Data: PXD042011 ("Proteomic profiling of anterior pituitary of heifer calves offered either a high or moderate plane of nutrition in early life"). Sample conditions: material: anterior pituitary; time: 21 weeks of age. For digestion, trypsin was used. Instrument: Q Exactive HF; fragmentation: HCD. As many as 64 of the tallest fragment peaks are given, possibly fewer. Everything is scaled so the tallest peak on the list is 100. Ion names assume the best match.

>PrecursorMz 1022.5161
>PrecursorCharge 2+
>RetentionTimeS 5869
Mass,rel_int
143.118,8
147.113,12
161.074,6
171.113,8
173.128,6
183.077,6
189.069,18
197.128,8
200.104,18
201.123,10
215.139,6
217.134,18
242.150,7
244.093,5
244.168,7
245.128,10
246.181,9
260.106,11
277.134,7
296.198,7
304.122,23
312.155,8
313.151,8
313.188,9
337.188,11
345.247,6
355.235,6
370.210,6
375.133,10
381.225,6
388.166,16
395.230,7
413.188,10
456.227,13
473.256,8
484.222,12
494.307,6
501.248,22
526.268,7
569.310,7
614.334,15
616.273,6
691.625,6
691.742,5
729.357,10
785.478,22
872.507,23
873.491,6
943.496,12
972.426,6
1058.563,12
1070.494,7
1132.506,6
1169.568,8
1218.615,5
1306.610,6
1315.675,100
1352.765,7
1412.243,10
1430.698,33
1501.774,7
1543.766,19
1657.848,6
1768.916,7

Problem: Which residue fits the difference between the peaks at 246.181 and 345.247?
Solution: The two peaks differ by 99.066; this matches valine (V), residue mass 99.068.

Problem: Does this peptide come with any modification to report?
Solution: Yes, the peptide carries carbamidomethylation on C9.

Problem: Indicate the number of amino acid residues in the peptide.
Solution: 18 residues long.

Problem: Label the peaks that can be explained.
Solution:
mz,ion
147.11,y(1) +K
246.18,y(2) +V
345.25,y(3) +V
785.48,y(7)
872.51,y(8) +S
1218.62,y(10) +C[+57.0215]W
1315.68,y(11) +P
1430.70,y(12) +D
1543.77,y(13) +L
189.07,b(2) +GM
260.11,b(3) +A
388.17,b(4) +Q
501.25,b(5) +L
614.33,b(6) +L
729.36,b(7) +D
484.22,b(5)-NH3
161.07,a(2)
473.26,a(5)
200.10,int(AQ)
242.15,int(QL)
313.19,int(AQL)
355.24,int(QLL)

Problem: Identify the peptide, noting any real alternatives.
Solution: GMAQLLDPC[+57.0215]WSPTELVVK (confidence 99%)